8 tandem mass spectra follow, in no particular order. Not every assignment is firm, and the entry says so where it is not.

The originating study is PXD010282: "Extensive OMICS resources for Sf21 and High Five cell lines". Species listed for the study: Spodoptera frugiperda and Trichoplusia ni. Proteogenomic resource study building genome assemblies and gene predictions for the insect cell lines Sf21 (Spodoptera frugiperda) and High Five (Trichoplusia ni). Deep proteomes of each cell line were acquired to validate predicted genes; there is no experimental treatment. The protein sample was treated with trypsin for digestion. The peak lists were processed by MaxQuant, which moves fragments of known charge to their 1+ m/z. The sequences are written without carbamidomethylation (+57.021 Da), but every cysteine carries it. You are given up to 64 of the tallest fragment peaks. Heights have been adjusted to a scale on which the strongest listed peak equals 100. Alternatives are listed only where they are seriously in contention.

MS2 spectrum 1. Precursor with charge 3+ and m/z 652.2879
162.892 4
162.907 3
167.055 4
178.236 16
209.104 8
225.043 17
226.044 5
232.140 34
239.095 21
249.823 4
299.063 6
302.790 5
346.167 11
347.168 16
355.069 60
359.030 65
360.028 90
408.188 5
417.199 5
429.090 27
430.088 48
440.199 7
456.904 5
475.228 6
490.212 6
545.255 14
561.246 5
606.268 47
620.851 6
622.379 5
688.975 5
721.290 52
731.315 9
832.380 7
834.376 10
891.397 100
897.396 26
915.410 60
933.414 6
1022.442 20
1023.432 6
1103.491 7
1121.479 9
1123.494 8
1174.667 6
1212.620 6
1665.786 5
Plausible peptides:
#1 AHHAQGETTMGLDMQN(+0.98)GR	very strong, 99%
PTMs: deamidation on N16
Matched intensity: 48%
Bonds covered: 14 of 17
Stretches of unproven order: A1-H2, G6-E7, G17-R18
Assignments:
162.892 4 none
162.907 3 none
167.055 4 none
178.236 16 none
209.104 8 b2
225.043 17 none
226.044 5 none
232.140 34 y2
239.095 21 none
249.823 4 none
299.063 6 none
302.790 5 none
346.167 11 b3
347.168 16 y3
355.069 60 none
359.030 65 none
360.028 90 none
408.188 5 none
417.199 5 b4
429.090 27 none
430.088 48 none
440.199 7 none
456.904 5 none
475.228 6 y4
490.212 6 none
545.255 14 b5
561.246 5 b11 2+
606.268 47 y5
620.851 6 none
622.379 5 none
688.975 5 none
721.290 52 y6
731.315 9 b7
832.380 7 b8
834.376 10 y7
891.397 100 y8
897.396 26 none
915.410 60 b9-H2O
933.414 6 b9
1022.442 20 y9
1023.432 6 none
1103.491 7 none
1121.479 9 b11
1123.494 8 y10
1174.667 6 none
1212.620 6 none
1665.786 5 none

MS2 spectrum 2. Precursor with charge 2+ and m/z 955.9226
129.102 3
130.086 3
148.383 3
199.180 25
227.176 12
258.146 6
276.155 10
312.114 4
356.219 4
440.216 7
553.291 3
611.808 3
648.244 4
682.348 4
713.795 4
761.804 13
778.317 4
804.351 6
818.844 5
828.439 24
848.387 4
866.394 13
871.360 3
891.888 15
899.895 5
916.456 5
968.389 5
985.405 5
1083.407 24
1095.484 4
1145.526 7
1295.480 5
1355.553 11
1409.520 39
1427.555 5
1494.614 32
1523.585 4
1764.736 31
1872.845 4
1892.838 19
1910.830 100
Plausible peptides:
#1 ILEEAMENDPDNLIEK with a calcium ion in place of two protons (+37.947 Da) (unlocalised)	strong, 90%
Source protein: Sterol carrier protein 2 (LOC113497353, A0A7E5VWG5)
Assignments:
129.102 3 y1-H2O
130.086 3 y1-NH3
148.383 3 none
199.180 25 a2
227.176 12 b2
258.146 6 y2-H2O
276.155 10 y2
312.114 4 none
356.219 4 b3
440.216 7 internal-PDNL
553.291 3 none
611.808 3 none
648.244 4 none
682.348 4 none
713.795 4 y12 2+
761.804 13 none
778.317 4 y13 2+
804.351 6 none
818.844 5 none
828.439 24 y7
848.387 4 none
866.394 13 none
871.360 3 none
891.888 15 none
899.895 5 none
916.456 5 none
968.389 5 none
985.405 5 none
1083.407 24 b9
1095.484 4 none
1145.526 7 none
1295.480 5 b11
1355.553 11 y11
1409.520 39 b12
1427.555 5 none
1494.614 32 none
1523.585 4 none
1764.736 31 b15
1872.845 4 none
1892.838 19 none
1910.830 100 prec

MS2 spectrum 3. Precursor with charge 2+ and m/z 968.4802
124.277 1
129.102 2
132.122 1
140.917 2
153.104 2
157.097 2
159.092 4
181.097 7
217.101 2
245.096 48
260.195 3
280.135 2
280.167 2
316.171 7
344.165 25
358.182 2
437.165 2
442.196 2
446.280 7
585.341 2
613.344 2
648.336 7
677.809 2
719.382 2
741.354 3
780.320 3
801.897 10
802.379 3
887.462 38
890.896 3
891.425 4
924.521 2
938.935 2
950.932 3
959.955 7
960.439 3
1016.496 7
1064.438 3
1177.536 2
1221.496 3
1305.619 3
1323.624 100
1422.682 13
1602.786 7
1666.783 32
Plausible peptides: unidentified

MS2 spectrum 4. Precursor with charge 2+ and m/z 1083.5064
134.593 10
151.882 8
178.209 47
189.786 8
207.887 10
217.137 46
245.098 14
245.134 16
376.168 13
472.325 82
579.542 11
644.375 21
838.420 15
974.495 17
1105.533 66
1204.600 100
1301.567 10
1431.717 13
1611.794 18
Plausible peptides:
#1 MLMDPM(+15.99)GGIVMTNDGN(+0.98)AILR	strong, 85%
PTMs: oxidation on M6 and deamidation on N16
Matched intensity: 77%
Bonds covered: 9 of 19
Stretches of unproven order: M1-L2, P5-M6, G7-I9, T12-D14, G15-N16, A17-R20
Assignments:
134.593 10 none
151.882 8 none
178.209 47 none
189.786 8 none
207.887 10 none
217.137 46 a2
245.098 14 internal-PM(+15.99)
245.134 16 b2
376.168 13 b3
472.325 82 y4
579.542 11 none
644.375 21 y6
838.420 15 y16 2+
974.495 17 y9
1105.533 66 y10
1204.600 100 y11
1301.567 10 none
1431.717 13 y14
1611.794 18 none

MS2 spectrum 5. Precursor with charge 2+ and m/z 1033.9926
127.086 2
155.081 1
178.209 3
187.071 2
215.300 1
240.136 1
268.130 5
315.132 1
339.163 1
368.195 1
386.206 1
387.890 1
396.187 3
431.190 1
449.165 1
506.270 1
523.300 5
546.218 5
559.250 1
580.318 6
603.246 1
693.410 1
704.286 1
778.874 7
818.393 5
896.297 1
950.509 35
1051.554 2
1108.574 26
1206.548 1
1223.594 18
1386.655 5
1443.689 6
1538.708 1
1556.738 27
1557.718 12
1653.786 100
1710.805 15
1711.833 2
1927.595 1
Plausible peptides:
#1 EGVAGPP(+15.99)GYDGTP(+15.99)GSLGPPGPR	moderate, 75%
Assignments:
127.086 2 internal-GP-CO
155.081 1 internal-GP
178.209 3 none
187.071 2 b2
215.300 1 none
240.136 1 none
268.130 5 b3-H2O
315.132 1 none
339.163 1 b4-H2O
368.195 1 none
386.206 1 none
387.890 1 none
396.187 3 b5-H2O
431.190 1 internal-PP(+15.99)GY
449.165 1 internal-P(+15.99)GYD
506.270 1 y5-NH3
523.300 5 y5
546.218 5 internal-PP(+15.99)GYD
559.250 1 none
580.318 6 y6
603.246 1 none
693.410 1 y7
704.286 1 none
778.874 7 y16 2+
818.393 5 y17-H2O 2+
896.297 1 none
950.509 35 y10
1051.554 2 y11
1108.574 26 y12
1206.548 1 none
1223.594 18 y13
1386.655 5 y14
1443.689 6 y15
1538.708 1 y16-H2O
1556.738 27 y16
1557.718 12 none
1653.786 100 y17
1710.805 15 y18
1711.833 2 none
1927.595 1 none

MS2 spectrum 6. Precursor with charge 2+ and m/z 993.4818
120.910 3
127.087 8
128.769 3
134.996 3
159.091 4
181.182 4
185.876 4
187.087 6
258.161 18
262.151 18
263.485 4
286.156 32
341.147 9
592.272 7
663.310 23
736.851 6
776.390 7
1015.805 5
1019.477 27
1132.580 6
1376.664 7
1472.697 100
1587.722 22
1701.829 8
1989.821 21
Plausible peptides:
#1 VWLDPNEINEIANTN(+0.98)SR	strong, 90%
#2 VWLDPNEINEIAN(+0.98)TNSR	very weak, 10%
PTMs: deamidation on N15
Matched intensity: 77%
Bonds covered: 8 of 16
Stretches of unproven order: V1-W2, P5-I8, N9-E10, N13-N15, S16-R17
Assignments (first sequence):
120.910 3 none
127.087 8 none
128.769 3 none
134.996 3 none
159.091 4 immonium W
181.182 4 none
185.876 4 none
187.087 6 none
258.161 18 a2
262.151 18 y2
263.485 4 none
286.156 32 b2
341.147 9 internal-PNE
592.272 7 y5
663.310 23 y6
736.851 6 y13 2+
776.390 7 y7
1015.805 5 none
1019.477 27 y9
1132.580 6 none
1376.664 7 none
1472.697 100 y13
1587.722 22 y14
1701.829 8 none
1989.821 21 none

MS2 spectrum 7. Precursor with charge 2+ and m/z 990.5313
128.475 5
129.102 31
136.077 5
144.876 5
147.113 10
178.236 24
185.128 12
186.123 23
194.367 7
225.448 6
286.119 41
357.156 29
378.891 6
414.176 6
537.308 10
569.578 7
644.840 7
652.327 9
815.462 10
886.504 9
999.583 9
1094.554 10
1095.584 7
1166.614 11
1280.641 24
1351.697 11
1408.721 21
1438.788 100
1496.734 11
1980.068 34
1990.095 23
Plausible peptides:
#1 (+27.99)-AWAGKPENVLAGQQELIK	weak, 40%
Assignments:
128.475 5 none
129.102 31 y1-H2O
136.077 5 none
144.876 5 none
147.113 10 y1
178.236 24 none
185.128 12 internal-LA
186.123 23 internal-GK
194.367 7 none
225.448 6 none
286.119 41 b2
357.156 29 b3
378.891 6 none
414.176 6 b4
537.308 10 none
569.578 7 none
644.840 7 none
652.327 9 none
815.462 10 y7
886.504 9 y8
999.583 9 y9
1094.554 10 b10
1095.584 7 none
1166.614 11 none
1280.641 24 none
1351.697 11 none
1408.721 21 none
1438.788 100 y13
1496.734 11 none
1980.068 34 none
1990.095 23 none

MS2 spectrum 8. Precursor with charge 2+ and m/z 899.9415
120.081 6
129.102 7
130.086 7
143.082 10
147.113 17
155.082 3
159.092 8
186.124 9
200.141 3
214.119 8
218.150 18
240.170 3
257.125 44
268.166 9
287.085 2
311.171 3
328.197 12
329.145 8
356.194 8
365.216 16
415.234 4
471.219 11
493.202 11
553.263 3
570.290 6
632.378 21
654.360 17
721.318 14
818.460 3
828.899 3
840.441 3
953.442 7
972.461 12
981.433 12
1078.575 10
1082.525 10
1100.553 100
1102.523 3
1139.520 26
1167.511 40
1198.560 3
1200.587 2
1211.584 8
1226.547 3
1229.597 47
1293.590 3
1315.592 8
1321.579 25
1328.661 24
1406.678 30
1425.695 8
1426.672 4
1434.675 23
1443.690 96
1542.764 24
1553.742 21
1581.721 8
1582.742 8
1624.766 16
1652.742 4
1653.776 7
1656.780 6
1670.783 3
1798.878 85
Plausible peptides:
#1 AANVDVEPYWPGLFAK plus a sodium ion in place of a proton (+21.982 Da), site not determined	strong, 90%
Assignments:
120.081 6 immonium F
129.102 7 y1-H2O
130.086 7 y1-NH3
143.082 10 b2
147.113 17 y1
155.082 3 internal-PG
159.092 8 immonium W
186.124 9 internal-NV-CO
200.141 3 y2-H2O
214.119 8 internal-NV
218.150 18 y2
240.170 3 none
257.125 44 b3
268.166 9 internal-PGL
287.085 2 none
311.171 3 none
328.197 12 a4
329.145 8 internal-NVD
356.194 8 b4
365.216 16 y3
415.234 4 internal-PGLF
471.219 11 b5
493.202 11 none
553.263 3 b6-NH3
570.290 6 b6
632.378 21 y6
654.360 17 none
721.318 14 b7
818.460 3 y7
828.899 3 y14 2+
840.441 3 none
953.442 7 none
972.461 12 none
981.433 12 b9
1078.575 10 y9
1082.525 10 none
1100.553 100 none
1102.523 3 none
1139.520 26 a10
1167.511 40 b10
1198.560 3 none
1200.587 2 none
1211.584 8 y10-H2O
1226.547 3 none
1229.597 47 y10
1293.590 3 a12
1315.592 8 none
1321.579 25 b12
1328.661 24 y11
1406.678 30 a13
1425.695 8 y12-H2O
1426.672 4 y12-NH3
1434.675 23 b13
1443.690 96 y12
1542.764 24 y13
1553.742 21 a14
1581.721 8 b14
1582.742 8 none
1624.766 16 none
1652.742 4 b15
1653.776 7 none
1656.780 6 y14
1670.783 3 none
1798.878 85 prec